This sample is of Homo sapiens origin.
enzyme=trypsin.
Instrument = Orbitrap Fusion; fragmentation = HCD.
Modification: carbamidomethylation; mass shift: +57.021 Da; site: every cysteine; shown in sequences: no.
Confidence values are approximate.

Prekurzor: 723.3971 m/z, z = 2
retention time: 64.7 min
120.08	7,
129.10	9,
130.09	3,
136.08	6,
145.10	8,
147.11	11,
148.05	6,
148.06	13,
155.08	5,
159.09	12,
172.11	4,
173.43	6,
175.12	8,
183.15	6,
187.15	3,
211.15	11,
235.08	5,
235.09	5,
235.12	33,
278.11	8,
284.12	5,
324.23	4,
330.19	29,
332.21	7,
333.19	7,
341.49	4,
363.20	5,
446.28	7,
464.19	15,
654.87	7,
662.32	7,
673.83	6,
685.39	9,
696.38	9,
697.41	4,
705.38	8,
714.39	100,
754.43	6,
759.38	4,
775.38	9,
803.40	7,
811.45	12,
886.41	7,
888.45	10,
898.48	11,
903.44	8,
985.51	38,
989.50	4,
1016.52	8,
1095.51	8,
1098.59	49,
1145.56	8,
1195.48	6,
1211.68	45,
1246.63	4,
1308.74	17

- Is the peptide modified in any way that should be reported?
  No.

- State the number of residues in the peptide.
  Length: 14 residues.

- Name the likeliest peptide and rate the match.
  HPLLSSGGPQSPLR (prob. 99%)

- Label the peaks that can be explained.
  155.08 (int. GP) | 175.12 (y1) | 183.15 (int. PL-CO) | 211.15 (int. PL) | 235.12 (b2) | 324.23 (int. PLL) | 330.19 (b3-H2O) | 654.87 (y13(2+)) | 697.41 (y6) | 714.39 (precursor-H2O(2+)) | 754.43 (y7) | 811.45 (y8) | 898.48 (y9) | 985.51 (y10) | 1098.59 (y11) | 1211.68 (y12) | 1308.74 (y13)

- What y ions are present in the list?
  y1, y6, y7, y8, y9, y10, y11, y12 and y13.